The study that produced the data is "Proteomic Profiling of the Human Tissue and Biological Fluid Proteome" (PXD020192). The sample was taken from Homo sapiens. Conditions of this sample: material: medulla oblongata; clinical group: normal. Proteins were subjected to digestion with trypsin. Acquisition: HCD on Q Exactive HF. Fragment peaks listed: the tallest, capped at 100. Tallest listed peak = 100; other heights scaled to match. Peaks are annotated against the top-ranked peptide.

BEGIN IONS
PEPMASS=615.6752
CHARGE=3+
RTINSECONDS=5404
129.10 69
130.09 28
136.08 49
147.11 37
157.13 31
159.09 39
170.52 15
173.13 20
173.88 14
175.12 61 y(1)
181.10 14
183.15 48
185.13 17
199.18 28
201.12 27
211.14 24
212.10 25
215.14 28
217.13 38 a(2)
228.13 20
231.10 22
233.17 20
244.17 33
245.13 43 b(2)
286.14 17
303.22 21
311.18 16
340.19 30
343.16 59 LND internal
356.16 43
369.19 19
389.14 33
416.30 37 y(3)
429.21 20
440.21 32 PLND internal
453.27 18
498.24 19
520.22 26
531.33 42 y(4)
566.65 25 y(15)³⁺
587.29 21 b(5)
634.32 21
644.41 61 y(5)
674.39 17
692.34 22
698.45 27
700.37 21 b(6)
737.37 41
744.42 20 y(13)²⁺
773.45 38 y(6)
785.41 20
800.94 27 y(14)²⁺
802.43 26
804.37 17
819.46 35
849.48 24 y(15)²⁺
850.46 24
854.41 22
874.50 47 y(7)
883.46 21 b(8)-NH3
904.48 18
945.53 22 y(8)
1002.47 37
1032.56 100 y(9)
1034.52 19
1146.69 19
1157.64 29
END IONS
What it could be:
1) FPLNDLLSATELDKIR (confidence 99%)
Precursor error: -0.3 ppm | Share of listed intensity explained: 37% | Cleavages seen: 13 of 15 | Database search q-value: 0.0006 | Source protein: Cytoplasmic dynein 1 heavy chain 1 (DYNC1H1, Q14204) | Measured neutral mass: 1844.004 Da | Cleavage: one end was not made by the enzyme